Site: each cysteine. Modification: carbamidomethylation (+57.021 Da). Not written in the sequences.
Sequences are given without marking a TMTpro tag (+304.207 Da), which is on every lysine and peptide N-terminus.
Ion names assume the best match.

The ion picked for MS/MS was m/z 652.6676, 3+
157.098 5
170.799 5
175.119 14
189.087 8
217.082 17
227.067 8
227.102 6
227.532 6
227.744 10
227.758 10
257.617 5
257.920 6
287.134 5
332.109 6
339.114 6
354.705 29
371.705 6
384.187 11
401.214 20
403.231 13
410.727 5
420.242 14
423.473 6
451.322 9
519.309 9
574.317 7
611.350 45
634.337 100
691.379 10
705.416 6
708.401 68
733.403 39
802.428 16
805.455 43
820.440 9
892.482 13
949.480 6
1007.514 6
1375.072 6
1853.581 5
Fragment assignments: y1+ +R 175.119 | y3+ +PE 401.214 | y5+ +PL 611.350 | y6+ +P 708.401 | y6++ 354.705 | y7+ +P 805.455 | y7++ 403.231 | y8+ +S 892.482 | y9+ +D 1007.514 | b1+ +D 420.242 | b2+ +V 519.309 | b3+ +D 634.337 | b4+ +V 733.403 | b5+ +S 820.440 | b6+ +E 949.480 | y2-NH3+ 287.134 | y3-NH3+ 384.187 | y6-NH3+ 691.379 | b5-H2O+ 802.428 | internal SE-CO 189.087 | internal SE 217.082 | internal PE 227.102 | internal SED 332.109
Best match: DVDVSEDSPPPLPER
Match probability: 99%
Alternative assignments: none found
Formula: C78[13C]7H135N19[15N]2O31 | Theoretical neutral mass: 1954.9808 Da | Precursor error: +0.1 ppm | Explained intensity: 82% | Source protein: Tyrosine-protein phosphatase non-receptor type 12 (PTPN12, Q05209) | Position in protein: 666-680 | Species: Homo sapiens

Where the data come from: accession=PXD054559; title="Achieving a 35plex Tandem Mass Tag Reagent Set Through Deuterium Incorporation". Material from Homo sapiens was analysed. Experimental condition: material: cells. The digestion used trypsin. Note that fragmentation was by HCD.